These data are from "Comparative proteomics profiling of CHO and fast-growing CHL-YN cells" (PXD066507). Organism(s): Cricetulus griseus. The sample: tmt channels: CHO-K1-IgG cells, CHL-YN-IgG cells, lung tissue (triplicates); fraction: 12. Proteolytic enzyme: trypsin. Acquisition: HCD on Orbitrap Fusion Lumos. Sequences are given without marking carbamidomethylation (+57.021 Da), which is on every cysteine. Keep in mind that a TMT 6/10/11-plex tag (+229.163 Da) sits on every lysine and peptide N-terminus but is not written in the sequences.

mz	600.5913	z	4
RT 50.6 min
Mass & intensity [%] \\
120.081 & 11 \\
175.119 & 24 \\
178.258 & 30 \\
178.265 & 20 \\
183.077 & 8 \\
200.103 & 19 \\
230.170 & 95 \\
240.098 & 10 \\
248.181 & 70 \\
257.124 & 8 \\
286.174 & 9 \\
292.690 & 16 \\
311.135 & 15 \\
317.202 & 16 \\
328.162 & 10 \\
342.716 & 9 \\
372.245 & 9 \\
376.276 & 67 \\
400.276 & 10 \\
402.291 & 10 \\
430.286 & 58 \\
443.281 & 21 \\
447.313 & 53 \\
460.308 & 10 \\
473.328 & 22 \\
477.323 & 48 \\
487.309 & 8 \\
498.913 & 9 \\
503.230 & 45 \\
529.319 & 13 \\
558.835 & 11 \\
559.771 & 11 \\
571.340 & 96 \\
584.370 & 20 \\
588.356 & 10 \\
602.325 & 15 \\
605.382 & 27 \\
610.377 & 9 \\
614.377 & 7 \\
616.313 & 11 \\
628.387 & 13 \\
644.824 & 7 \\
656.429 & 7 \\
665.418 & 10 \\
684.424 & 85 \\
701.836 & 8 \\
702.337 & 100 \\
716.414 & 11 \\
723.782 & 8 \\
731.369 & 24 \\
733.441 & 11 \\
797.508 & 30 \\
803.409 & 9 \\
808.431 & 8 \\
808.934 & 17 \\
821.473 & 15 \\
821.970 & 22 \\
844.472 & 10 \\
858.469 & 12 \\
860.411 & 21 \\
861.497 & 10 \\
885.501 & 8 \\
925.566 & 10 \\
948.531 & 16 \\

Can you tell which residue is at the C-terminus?
Lysine, symbol K.

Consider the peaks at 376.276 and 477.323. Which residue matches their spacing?
The observed gap, 101.047, agrees with the residue mass of threonine (T), 101.048.

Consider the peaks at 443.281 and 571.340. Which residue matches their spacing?
The match is glutamine (Q): gap 128.059, residue mass 128.059.

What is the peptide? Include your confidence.
AAAQLLQAQAQQSGAQQTK (prob. 0.99)

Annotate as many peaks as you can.
376.276 = y1 | 477.323 = y2 | 605.382 = y3 | 733.441 = y4 | 861.497 = y6 | 948.531 = y7 | 858.469 = y14^2+ | 372.245 = b2 | 443.281 = b3 | 571.340 = b4 | 684.424 = b5 | 797.508 = b6 | 925.566 = b7 | 588.356 = y3-NH3 | 716.414 = y4-NH3 | 844.472 = y6-NH3 | 656.429 = a5 | 257.124 = internal GAQ | 328.162 = internal QAQ | 230.170 = whole tag

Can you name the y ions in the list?
y1, y2, y3, y4, y6, y7 and y14.

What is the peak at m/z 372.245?
The peak at m/z 372.245 comes from b2, that is, the first 2 residues (AA), charge 1+.

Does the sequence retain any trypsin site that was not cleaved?
No, none.

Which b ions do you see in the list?
b2, b3, b4, b5, b6 and b7.